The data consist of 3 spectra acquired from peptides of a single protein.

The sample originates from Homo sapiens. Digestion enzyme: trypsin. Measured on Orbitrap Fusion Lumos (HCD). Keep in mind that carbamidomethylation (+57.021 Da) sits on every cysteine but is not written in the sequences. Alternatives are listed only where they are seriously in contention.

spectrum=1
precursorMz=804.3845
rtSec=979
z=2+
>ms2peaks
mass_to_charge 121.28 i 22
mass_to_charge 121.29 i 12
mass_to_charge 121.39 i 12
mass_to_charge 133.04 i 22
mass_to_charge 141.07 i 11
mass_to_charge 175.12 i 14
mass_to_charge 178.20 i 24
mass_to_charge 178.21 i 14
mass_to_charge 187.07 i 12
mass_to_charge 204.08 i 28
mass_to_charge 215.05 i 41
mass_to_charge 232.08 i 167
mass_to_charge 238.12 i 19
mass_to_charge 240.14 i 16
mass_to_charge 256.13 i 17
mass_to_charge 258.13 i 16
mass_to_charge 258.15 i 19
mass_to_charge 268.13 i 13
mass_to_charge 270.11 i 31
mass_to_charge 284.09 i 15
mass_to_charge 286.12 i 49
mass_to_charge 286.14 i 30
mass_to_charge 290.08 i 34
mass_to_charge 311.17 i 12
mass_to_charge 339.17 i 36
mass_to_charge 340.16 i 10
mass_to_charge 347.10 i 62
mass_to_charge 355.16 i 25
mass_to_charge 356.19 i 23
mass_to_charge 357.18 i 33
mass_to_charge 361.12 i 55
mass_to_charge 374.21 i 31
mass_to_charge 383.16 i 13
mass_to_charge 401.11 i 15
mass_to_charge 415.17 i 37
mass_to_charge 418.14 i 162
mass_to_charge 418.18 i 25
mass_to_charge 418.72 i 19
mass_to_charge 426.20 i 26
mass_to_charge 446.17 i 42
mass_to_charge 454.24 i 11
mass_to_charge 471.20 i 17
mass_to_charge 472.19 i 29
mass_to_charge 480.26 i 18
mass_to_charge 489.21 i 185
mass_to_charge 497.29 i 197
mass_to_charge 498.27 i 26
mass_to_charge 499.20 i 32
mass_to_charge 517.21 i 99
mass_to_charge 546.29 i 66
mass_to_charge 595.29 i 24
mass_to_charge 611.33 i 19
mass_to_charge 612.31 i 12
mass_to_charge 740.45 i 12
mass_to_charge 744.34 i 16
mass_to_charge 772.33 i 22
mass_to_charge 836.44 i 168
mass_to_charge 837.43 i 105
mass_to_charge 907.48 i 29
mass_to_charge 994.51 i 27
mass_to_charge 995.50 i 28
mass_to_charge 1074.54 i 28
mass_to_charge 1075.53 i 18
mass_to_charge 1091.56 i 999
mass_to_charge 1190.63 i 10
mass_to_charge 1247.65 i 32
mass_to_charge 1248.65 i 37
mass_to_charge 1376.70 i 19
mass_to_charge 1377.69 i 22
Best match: ACEGVPSAPQNPPQR (0.99)
What each peak is: 1091.56 is y10 | 497.29 is y4 | 489.21 is a5 | 836.44 is y7 | 232.08 is b2 | 418.14 is b4 | 517.21 is b5 | 546.29 is y10²⁺ | 347.10 is int CEG | 361.12 is b3 | 446.17 is int CEGV | 1248.65 is y12 13C | 290.08 is int CE | 499.20 is b5-H2O | 1247.65 is y12 | 286.14 is int EGV | 907.48 is y8 | 1074.54 is y10-NH3 | 204.08 is a2 | 994.51 is y9 | 595.29 is int PSAPQN | 133.04 is immonium C(cam) | 772.33 is b8 | 611.33 is y5 | 1376.70 is y13 | 418.72 is y7²⁺ | 238.12 is int PSA-H2O | 480.26 is y4-NH3 | 256.13 is int PSA | 744.34 is a8 | 175.12 is y1 | 268.13 is int EGV-H2O | 187.07 is int EG | 454.24 is y8²⁺ | 1190.63 is y11 | 340.16 is int PQN

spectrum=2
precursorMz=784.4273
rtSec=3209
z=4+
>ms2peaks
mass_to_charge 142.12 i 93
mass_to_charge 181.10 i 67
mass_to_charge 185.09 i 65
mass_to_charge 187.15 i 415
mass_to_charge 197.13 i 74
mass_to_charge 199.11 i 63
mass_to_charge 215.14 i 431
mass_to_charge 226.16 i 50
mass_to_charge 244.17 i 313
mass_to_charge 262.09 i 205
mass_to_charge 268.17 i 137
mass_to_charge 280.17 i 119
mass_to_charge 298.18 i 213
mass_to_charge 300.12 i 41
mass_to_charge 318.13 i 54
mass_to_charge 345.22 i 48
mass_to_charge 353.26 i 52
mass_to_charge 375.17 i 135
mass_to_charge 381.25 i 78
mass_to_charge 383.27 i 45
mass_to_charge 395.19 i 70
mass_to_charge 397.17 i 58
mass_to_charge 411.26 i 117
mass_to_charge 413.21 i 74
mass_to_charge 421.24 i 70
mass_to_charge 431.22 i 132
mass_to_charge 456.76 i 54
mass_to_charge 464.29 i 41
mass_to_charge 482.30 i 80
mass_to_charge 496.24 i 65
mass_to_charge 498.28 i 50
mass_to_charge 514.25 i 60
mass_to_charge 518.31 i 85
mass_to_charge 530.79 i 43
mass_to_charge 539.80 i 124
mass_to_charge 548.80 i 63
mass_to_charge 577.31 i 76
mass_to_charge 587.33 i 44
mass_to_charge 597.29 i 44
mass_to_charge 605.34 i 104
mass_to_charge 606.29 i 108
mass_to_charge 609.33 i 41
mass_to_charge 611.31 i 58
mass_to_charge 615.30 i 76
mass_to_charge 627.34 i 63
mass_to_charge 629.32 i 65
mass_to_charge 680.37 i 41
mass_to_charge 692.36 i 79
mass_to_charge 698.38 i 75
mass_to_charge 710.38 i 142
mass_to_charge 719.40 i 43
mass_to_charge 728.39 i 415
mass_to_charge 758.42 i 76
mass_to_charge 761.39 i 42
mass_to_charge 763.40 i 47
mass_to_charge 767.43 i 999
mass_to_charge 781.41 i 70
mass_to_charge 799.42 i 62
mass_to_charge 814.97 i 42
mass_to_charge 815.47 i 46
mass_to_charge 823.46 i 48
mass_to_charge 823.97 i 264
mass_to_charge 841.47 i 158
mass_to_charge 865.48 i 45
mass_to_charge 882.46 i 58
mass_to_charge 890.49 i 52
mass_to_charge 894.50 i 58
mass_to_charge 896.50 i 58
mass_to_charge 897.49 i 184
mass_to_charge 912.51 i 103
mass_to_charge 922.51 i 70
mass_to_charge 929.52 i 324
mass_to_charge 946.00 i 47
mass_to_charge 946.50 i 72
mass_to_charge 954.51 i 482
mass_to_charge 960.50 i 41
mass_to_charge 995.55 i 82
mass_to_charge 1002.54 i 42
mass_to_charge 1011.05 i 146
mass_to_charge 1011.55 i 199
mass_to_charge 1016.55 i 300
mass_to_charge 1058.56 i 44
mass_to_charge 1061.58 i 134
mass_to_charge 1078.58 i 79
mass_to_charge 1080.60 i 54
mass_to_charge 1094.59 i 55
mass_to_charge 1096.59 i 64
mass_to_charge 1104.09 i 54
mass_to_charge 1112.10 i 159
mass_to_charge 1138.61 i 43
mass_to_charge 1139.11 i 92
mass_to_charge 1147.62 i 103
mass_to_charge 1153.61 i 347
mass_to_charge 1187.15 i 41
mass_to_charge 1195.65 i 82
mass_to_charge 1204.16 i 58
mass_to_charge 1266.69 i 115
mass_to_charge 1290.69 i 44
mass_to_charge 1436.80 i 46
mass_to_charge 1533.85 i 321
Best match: ITTDPTVLATTLNM[Oxidation]LPGLIHSPLICTTPK (0.99)
What each peak is: 767.43 is y14²⁺ | 954.51 is y17²⁺ | 215.14 is b2 | 187.15 is a2 | 728.39 is b7 | 1153.61 is y10 | 929.52 is y8 | 1533.85 is y14 | 244.17 is y2 | 1016.55 is y9 | 823.97 is y15²⁺ | 298.18 is b3-H2O | 262.09 is int NM[Oxidation] | 1011.55 is y18²⁺ 13C | 897.49 is y16²⁺ | 1112.10 is y20²⁺ | 841.47 is b8 | 1011.05 is y18²⁺ | 710.38 is b7-H2O | 268.17 is int LPG | 375.17 is int LNM[Oxidation] | 1061.58 is y19²⁺ | 431.22 is b4 | 411.26 is int PTVL | 1266.69 is y11 | 606.29 is y5 | 605.34 is int PGLIHS | 1147.62 is y21²⁺ | 912.51 is b9 | 1139.11 is y21-NH3²⁺ | 518.31 is int PGLIH | 1195.65 is y22-NH3²⁺ | 995.55 is b10-H2O | 482.30 is int PTVLA | 381.25 is int LPGL | 577.31 is y10²⁺ | 758.42 is y14-H2O²⁺ | 197.13 is b2-H2O | 413.21 is b4-H2O | 946.50 is y17-NH3²⁺ 13C | 922.51 is y17-CH4SO²⁺ | 181.10 is int PT-H2O | 629.32 is b6 | 185.09 is int SP | 1096.59 is b11-H2O | 199.11 is int PT | 894.50 is b9-H2O | 1204.16 is y22²⁺ | 611.31 is b6-H2O | 1094.59 is b21-H2O²⁺ | 318.13 is int TTD | 226.16 is y2-H2O | 345.22 is y3 | 823.46 is b8-H2O | 946.00 is y17-NH3²⁺ | 815.47 is y15-H2O²⁺ 13C | 1436.80 is y13 | 1138.61 is y21-H2O²⁺ | 1002.54 is y18-NH3²⁺ | 814.97 is y15-H2O²⁺ | 300.12 is int TTD-H2O

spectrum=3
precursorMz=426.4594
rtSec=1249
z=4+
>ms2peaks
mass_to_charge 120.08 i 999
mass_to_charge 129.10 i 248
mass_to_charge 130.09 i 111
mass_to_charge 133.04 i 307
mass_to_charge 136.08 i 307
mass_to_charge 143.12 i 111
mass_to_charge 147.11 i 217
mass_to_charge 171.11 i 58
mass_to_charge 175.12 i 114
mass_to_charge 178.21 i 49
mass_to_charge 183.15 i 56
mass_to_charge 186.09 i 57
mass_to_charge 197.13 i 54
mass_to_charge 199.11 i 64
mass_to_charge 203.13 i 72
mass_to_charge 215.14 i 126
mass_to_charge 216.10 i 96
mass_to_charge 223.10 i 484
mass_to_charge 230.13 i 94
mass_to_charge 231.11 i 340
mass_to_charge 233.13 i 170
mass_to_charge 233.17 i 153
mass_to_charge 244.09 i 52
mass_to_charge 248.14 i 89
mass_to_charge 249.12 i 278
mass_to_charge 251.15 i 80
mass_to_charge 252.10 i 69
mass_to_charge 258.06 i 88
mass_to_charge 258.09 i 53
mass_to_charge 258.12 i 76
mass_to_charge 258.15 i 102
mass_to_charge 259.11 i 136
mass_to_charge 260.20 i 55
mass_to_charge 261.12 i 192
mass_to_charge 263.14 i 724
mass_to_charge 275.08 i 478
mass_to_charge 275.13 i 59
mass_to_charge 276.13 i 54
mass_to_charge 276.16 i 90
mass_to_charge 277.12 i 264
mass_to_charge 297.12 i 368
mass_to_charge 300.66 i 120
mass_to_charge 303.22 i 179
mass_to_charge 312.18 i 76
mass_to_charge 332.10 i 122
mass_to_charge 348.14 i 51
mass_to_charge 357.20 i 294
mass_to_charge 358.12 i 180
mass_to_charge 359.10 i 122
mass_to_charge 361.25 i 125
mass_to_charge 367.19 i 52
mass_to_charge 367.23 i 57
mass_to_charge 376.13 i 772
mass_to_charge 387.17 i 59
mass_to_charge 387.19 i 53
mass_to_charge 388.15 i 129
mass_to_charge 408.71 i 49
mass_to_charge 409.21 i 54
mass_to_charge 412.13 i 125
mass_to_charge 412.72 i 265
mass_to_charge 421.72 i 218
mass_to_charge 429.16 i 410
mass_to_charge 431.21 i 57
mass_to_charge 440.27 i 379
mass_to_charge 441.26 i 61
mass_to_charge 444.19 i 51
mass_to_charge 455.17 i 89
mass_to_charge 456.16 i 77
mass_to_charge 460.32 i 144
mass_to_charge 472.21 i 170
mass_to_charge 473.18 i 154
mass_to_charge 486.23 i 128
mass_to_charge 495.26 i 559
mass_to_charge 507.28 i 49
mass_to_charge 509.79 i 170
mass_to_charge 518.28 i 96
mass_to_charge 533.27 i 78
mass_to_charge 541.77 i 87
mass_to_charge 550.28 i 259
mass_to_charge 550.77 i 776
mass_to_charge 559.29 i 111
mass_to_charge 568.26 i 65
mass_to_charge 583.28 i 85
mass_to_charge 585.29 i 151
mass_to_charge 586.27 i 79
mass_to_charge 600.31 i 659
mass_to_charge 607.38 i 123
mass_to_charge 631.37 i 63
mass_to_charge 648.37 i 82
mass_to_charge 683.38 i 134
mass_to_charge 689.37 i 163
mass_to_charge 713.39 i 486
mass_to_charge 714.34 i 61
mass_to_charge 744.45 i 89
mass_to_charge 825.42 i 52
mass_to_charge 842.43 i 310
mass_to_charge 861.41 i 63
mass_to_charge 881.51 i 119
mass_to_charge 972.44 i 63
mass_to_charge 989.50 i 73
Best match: CNTPLQFELCHRK (0.99)
What each peak is: 120.08 is immonium F | 550.77 is y8-NH3²⁺ | 376.13 is b3 | 600.31 is y4 | 495.26 is y7²⁺ | 713.39 is y5 | 275.08 is b2 | 440.27 is y3 | 842.43 is y6 | 133.04 is a1 | 357.20 is y5²⁺ | 249.12 is int FE-CO | 412.72 is y6-H2O²⁺ | 277.12 is int FE | 550.28 is y8-H2O²⁺ | 129.10 is y1-H2O | 421.72 is y6²⁺ | 147.11 is y1 | 358.12 is b3-H2O | 303.22 is y2 | 473.18 is b4 | 259.11 is int FE-H2O | 359.10 is b3-NH3 | 300.66 is y4²⁺ | 559.29 is y8²⁺ | 130.09 is y1-NH3 | 216.10 is int NT | 455.17 is b4-H2O | 248.14 is int QF-CO | 258.06 is b2-NH3 | 583.28 is y4-NH3 | 586.27 is b5 | 456.16 is b4-NH3 | 989.50 is y7 | 568.26 is b5-H2O | 199.11 is int TP | 171.11 is int TP-CO | 276.13 is int QF | 348.14 is a3

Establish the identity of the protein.
Histone-lysine N-methyltransferase SETD5 (SETD5, Q9C0A6).

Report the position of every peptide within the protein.
ITTDPTVLATTLNMLPGLIHSPLICTTPK (725-753), CNTPLQFELCHRK (901-913), ACEGVPSAPQNPPQR (1049-1063).

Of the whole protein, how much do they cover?
4% of the protein: 57 of 1442 residues.